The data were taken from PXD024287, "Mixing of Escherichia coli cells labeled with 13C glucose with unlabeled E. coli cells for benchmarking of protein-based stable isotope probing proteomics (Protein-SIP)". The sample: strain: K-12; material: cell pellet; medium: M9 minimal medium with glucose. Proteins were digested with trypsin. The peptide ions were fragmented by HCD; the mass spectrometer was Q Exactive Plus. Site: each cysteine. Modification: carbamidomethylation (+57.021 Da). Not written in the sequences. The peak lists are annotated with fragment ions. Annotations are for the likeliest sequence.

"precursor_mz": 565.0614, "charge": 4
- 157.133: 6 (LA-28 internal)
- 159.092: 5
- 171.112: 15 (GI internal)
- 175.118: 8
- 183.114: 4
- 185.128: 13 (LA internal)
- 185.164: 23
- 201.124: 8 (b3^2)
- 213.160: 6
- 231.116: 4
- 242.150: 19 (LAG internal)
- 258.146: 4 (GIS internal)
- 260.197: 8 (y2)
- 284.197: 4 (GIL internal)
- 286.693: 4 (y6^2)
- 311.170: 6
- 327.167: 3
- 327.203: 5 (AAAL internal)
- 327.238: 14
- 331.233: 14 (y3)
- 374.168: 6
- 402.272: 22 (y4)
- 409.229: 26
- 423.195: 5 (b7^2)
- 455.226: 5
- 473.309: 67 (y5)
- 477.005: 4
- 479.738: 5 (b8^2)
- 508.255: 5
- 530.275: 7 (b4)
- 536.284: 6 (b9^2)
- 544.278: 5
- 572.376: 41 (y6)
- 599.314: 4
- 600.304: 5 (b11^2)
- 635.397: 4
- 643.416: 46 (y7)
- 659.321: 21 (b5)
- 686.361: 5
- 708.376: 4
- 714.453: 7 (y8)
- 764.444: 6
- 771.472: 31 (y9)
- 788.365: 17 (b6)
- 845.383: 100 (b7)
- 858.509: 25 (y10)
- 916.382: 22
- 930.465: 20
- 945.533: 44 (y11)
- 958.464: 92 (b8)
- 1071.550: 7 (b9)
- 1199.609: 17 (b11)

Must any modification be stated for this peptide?
No, there is none to report.

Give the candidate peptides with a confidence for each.
1. RLMEEEGILAGISSGAAVAAALK: confident

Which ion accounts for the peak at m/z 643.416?
The peak at m/z 643.416 comes from y7, that is, the last 7 residues (AVAAALK), charge 1+.

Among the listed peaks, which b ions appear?
b3, b4, b5, b6, b7, b8, b9 and b11.